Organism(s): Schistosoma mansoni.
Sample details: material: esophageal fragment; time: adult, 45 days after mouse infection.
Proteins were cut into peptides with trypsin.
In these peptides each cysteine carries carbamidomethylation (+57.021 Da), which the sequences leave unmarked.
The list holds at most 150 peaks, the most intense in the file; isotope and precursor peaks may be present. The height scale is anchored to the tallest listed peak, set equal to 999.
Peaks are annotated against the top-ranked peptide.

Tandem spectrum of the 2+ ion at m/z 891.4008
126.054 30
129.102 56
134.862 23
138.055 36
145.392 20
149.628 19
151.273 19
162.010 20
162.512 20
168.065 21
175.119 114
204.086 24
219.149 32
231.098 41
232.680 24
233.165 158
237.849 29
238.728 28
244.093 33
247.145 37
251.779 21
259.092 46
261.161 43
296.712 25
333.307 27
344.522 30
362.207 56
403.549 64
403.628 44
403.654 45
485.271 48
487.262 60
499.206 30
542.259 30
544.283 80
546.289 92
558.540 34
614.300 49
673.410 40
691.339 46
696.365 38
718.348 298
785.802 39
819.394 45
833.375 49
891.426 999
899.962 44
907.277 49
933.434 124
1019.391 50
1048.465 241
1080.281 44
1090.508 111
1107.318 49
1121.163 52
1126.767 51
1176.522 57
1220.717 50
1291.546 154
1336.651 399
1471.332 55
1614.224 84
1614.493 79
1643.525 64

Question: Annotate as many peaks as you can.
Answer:
y1 +R 175.119
y4 +PQS 487.262
y5 +G 544.283
y7 +SS 718.348
y8 +T 819.394
y9 +N 933.434
y10 +D 1048.465
y11 +Q 1176.522
y12 +D 1291.546
b2 +LF 261.161
b3 +T 362.207
a2 233.165

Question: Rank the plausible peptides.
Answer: LFTEDQDNTSSGPQSR
Chance of being right: 99%

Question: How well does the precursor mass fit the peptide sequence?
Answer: The theoretical m/z is 891.4005, which gives an error of +0.4 ppm.

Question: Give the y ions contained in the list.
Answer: y1, y4, y5, y7, y8, y9, y10, y11 and y12.

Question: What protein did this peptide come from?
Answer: Putative replication protein A (G4VRN3), residues 101 to 116; the same sequence is also encoded elsewhere (other genes: 2).

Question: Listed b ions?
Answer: b2 and b3.